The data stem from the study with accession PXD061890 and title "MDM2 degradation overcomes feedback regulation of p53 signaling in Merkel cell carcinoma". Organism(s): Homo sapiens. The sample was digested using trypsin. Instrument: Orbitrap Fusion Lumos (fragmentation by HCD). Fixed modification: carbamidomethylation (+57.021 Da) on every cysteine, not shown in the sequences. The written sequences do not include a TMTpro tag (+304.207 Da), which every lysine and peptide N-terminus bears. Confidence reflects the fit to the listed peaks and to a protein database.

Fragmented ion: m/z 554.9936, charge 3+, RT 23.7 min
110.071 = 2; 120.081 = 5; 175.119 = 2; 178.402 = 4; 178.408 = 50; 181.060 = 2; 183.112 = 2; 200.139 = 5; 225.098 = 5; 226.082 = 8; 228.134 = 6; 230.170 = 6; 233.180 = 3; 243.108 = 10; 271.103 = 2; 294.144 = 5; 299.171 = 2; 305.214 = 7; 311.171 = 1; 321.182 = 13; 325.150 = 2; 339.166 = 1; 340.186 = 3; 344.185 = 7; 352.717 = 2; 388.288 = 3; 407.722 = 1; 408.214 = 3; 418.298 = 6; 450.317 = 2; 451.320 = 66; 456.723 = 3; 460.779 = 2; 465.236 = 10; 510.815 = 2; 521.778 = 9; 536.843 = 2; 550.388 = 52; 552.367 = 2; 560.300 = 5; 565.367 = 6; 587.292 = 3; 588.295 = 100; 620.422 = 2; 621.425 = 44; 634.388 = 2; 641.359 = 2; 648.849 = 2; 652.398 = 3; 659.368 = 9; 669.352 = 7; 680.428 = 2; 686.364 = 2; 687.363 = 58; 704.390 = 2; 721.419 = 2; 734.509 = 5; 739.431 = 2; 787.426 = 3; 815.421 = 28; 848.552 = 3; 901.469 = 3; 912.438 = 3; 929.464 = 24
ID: N(-nh3)GEVQNLAVK, 0.70
Labelled peaks:
m/z 588.295: b(3)
m/z 451.320: y(1)
m/z 687.363: b(4)
m/z 550.388: y(2)
m/z 621.425: y(3)
m/z 815.421: b(5)
m/z 929.464: b(6)
m/z 243.108: int QN
m/z 659.368: a(4)
m/z 305.214: whole tag
m/z 669.352: b(4)-H2O
m/z 228.134: int VQ
m/z 734.509: y(4)
m/z 560.300: a(3)
m/z 200.139: int VQ-CO
m/z 901.469: a(6)
m/z 912.438: b(6)-NH3
m/z 848.552: y(5)
m/z 787.426: a(5)
m/z 299.171: int NLA